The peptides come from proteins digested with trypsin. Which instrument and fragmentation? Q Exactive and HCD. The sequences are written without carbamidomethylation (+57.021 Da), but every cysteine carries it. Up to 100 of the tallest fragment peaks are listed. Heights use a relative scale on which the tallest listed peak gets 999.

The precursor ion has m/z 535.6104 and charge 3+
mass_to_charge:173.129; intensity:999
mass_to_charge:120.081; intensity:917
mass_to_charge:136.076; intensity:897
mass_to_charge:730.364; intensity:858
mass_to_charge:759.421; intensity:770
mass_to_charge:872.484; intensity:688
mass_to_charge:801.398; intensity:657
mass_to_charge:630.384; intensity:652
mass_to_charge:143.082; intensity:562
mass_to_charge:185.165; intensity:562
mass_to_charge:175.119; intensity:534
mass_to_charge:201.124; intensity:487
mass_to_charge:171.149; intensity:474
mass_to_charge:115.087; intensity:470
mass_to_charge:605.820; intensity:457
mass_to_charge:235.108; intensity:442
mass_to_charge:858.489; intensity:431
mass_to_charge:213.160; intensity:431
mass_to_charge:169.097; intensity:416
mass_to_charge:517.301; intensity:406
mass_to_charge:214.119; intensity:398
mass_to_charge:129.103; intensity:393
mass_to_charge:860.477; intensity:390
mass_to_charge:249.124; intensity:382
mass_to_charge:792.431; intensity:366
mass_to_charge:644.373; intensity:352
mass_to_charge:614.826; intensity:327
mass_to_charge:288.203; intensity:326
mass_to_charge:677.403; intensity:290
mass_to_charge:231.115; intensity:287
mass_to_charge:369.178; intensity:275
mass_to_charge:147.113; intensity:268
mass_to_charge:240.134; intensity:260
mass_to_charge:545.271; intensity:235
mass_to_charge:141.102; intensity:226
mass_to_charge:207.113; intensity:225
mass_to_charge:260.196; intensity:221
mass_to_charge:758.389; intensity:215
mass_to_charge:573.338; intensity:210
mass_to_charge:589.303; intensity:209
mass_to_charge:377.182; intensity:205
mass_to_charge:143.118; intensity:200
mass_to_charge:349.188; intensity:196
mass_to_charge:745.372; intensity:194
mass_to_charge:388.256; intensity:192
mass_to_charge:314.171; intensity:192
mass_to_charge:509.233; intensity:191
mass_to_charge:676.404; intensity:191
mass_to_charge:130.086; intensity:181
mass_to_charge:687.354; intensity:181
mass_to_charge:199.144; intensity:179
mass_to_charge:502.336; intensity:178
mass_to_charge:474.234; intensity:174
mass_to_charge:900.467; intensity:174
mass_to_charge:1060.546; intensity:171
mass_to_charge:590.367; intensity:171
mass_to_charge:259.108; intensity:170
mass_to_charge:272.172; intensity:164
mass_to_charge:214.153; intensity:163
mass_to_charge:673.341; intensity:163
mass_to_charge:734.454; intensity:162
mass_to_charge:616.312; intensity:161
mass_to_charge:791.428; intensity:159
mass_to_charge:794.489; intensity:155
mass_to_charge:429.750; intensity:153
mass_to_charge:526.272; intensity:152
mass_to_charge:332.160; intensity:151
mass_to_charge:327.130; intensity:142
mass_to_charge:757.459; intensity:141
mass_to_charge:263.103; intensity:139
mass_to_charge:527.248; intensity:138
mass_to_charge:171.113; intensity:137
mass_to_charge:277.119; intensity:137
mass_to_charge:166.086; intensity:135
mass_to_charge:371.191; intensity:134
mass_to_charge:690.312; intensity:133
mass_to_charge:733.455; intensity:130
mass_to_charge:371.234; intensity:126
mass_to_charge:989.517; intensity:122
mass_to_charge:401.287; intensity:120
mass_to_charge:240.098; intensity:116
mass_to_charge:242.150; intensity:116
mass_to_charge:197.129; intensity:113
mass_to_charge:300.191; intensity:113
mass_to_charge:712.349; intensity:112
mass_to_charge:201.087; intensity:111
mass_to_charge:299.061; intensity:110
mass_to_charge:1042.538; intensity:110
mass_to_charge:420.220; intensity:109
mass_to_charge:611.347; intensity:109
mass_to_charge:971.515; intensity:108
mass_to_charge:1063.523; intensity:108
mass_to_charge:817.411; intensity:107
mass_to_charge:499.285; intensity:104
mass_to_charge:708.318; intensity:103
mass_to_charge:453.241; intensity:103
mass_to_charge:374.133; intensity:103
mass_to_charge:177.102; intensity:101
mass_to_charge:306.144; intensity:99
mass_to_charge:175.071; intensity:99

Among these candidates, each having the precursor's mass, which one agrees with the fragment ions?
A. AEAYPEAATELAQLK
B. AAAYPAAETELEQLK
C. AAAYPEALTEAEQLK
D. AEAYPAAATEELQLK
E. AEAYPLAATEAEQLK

The answer is B. Tally of matched b and y ions: 4 for A, 16 for B, 9 for C, 7 for D and 5 for E.

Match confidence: 99%
Peaks accounted for: 115.087 = a2; 129.103 = y1-H2O; 130.086 = y1-NH3; 136.076 = immonium Y; 143.082 = b2; 147.113 = y1; 214.119 = b3; 240.134 = PAA internal; 260.196 = y2; 306.144 = AAY internal; 332.160 = AYP internal; 349.188 = a4; 369.178 = PAAE internal; 371.191 = LEQ internal; 371.234 = y3-NH3; 377.182 = b4; 388.256 = y3; 474.234 = b5; 499.285 = y4-H2O; 517.301 = y4; 545.271 = b6; 605.820 = y11-H2O^2; 614.826 = y11^2; 616.312 = b7; 630.384 = y5; 687.354 = y12-H2O^2; 758.389 = y14-H2O^2; 759.421 = y6; 860.477 = y7; 971.515 = y8-H2O; 989.517 = y8; 1042.538 = y9-H2O; 1060.546 = y9